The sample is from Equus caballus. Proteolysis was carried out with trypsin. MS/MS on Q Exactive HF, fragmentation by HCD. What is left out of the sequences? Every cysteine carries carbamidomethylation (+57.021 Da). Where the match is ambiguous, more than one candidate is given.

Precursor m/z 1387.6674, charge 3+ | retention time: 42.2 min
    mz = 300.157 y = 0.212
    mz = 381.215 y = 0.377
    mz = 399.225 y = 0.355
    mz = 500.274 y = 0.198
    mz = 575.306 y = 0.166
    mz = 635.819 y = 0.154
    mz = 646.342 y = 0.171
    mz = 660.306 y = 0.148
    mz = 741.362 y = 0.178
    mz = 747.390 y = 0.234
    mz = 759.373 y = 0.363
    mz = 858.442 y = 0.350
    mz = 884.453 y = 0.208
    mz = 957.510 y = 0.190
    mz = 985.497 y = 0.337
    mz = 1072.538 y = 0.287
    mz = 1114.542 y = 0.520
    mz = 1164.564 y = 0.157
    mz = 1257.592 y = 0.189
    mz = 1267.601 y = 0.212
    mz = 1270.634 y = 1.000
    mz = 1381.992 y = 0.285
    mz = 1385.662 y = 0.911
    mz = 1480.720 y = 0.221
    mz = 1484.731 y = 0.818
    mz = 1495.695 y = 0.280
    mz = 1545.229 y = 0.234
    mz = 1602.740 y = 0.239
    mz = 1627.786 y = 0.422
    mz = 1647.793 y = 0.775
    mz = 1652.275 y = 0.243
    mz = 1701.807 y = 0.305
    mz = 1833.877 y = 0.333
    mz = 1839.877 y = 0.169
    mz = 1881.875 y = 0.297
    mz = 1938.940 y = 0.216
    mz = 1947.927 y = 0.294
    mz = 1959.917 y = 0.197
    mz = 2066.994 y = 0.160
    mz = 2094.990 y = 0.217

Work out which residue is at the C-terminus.
Residue: lysine (K).

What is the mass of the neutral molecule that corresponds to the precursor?
4159.980 Da [(m/z − 1.00728) × 3].

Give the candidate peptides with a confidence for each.
TPTVTCVVVDVGHDFPDVQFNWYVDGVETHTATTEPK
Assignment confidence: secure, 99%

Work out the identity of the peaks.
300.157 [b(3)], 381.215 [b(4)-H2O], 399.225 [b(4)], 500.274 [b(5)], 575.306 [y(5)], 635.819 [y(12)²⁺], 646.342 [y(6)], 660.306 [b(6)], 741.362 [b(7)-H2O], 747.390 [y(7)], 759.373 [b(7)], 858.442 [b(8)], 884.453 [y(8)], 957.510 [b(9)], 985.497 [y(9)], 1072.538 [b(10)], 1114.542 [y(10)], 1164.564 [b(21)²⁺], 1257.592 [b(22)²⁺], 1267.601 [y(22)²⁺], 1270.634 [y(12)], 1381.992 [precursor-NH3³⁺], 1385.662 [y(13)], 1480.720 [b(14)], 1484.731 [y(14)], 1495.695 [y(26)²⁺], 1545.229 [y(27)²⁺], 1602.740 [y(28)²⁺], 1627.786 [b(15)], 1647.793 [y(15)], 1652.275 [y(29)²⁺], 1701.807 [y(30)²⁺], 1833.877 [y(16)], 1839.877 [b(17)], 1881.875 [y(33)²⁺], 1938.940 [b(18)], 1947.927 [y(17)], 2066.994 [b(19)], 2094.990 [y(18)]

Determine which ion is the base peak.
m/z 1270.634 is assigned as y(12), that is, the last 12 residues (GVETHTATTEPK), charge 1+.